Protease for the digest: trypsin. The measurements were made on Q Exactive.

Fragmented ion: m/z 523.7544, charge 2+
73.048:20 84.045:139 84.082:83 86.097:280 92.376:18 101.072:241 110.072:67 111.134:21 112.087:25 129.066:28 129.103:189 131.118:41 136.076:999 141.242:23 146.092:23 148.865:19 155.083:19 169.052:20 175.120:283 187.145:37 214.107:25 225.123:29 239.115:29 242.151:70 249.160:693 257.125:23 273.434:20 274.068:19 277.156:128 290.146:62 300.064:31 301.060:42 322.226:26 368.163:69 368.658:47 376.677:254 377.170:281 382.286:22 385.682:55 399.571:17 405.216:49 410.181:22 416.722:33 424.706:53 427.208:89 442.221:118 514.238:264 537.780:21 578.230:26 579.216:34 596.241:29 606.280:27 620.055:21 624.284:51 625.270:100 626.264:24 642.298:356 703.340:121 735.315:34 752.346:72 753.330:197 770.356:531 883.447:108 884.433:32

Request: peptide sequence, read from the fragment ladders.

Converting the precursor at m/z 523.7544 (2+) to neutral mass gives 1045.494 Da.

y fragments, read from the C-terminus, starting with one water and one proton (19.018):
y1 175.120: +156.102 = R
y2 290.146: +115.026 = D
y3 427.208: +137.062 = H
y4 514.238: +87.030 = S
y5 642.298: +128.060 = Q
y6 770.356: +128.058 = Q
y7 883.447: +113.091 = L/I
Subtract the last y ion from the whole peptide (MH+): 163.05 = Y

b ladder as read from the N-terminus, with a proton (1.007) as the base:
b2 277.156: +276.149 = maybe L/I + Y; order not shown
b3 405.216: +128.060 = Q

Matched to YLQQSHDR, 1045.494 Da calc. The masses do not tell L from I, so that choice is not read from the ladders.

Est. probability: 99%
Marked peaks:
84.045  Q-NH3 immonium
86.097  L/I immonium
101.072  Q immonium
110.072  H immonium
112.087  R-NH3 immonium
136.076  Y immonium
175.120  y1
242.151  internal-LQ
249.160  a2
257.125  internal-QQ
277.156  b2
290.146  y2
376.677  y6-H2O++
377.170  y6-NH3++
385.682  y6++
405.216  b3
410.181  y3-NH3
427.208  y3
442.221  y7++
514.238  y4
624.284  y5-H2O
625.270  y5-NH3
642.298  y5
752.346  y6-H2O
753.330  y6-NH3
770.356  y6
883.447  y7